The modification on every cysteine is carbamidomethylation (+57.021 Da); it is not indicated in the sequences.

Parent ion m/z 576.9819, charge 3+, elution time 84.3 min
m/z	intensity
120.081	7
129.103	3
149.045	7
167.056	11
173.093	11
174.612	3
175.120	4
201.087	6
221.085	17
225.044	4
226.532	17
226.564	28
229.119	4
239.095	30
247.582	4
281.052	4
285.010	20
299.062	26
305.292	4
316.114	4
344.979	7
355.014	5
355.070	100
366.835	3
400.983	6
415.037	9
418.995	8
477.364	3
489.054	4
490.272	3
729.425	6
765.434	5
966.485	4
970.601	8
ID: AEDLAQMIKDVQVLR (90%)
Molecular formula: C74H129N21O24S
Precursor error: -0.1 ppm
Share of listed intensity explained: 10%
Bond coverage: 5 of 14
Protein: Dihydroorotate oxidase (FOMPIDRAFT_1124023, S8FDL3)
Location: 113-127
Assigned peaks: a2 173.09, y8 970.60, b2 201.09, y6 729.43, b3 316.11, y1 175.12

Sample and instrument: Sample: Fomitopsis pinicola. Proteins run briefly into SDS-PAGE, excised as a single band, trypsin digested; peptides analysed by LC-MS/MS on an Orbitrap (Q-Exactive HF / Exploris 480). Protease used: trypsin. For these measurements the instrument was Orbitrap Exploris 480.